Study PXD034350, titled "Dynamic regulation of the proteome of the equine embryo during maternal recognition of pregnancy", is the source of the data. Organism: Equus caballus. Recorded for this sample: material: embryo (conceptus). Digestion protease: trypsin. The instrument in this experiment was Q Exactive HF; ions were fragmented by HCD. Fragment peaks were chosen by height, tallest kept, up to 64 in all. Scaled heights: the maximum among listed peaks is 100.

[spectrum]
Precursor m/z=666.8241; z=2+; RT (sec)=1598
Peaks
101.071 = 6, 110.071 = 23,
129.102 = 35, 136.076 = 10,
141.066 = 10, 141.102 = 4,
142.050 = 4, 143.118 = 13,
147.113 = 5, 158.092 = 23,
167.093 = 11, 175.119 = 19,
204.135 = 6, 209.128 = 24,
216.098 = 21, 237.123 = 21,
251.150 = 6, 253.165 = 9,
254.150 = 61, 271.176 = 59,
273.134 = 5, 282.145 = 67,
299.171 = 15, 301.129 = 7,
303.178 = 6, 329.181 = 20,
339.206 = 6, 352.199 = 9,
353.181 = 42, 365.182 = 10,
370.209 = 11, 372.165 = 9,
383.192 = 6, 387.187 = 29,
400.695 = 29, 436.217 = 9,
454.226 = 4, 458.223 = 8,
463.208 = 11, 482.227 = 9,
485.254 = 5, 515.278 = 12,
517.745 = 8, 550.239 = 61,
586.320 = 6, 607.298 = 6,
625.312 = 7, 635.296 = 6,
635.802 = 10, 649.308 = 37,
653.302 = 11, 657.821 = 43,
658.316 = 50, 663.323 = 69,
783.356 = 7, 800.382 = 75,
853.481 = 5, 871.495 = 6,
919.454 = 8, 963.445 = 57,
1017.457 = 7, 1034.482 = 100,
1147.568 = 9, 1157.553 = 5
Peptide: (+57.02)-QIAYHLSC(+57.02)QR (likely, 70%) or another sequence or form (unlikely, 30%)
Peak assignments: imm Q (101.071) | imm H (110.071) | imm Y (136.076) | a1 (158.092) | y1 (175.119) | internal HL (251.150) | a2 (271.176) | internal YH-CO (273.134) | b2-NH3 (282.145) | b2 (299.171) | internal YH (301.129) | y2 (303.178) | b3-H2O (352.199) | b3-NH3 (353.181) | b3 (370.209) | internal AYH (372.165) | y6^2 (400.695) | y3 (463.208) | y7^2 (482.227) | internal IAYH (485.254) | y8^2 (517.745) | y4 (550.239) | b5-NH3 (653.302) | p-H2O^2 (657.821) | p-NH3^2 (658.316) | y5 (663.323) | y6-NH3 (783.356) | y6 (800.382) | y7 (963.445) | y8-NH3 (1017.457) | y8 (1034.482) | y9 (1147.568)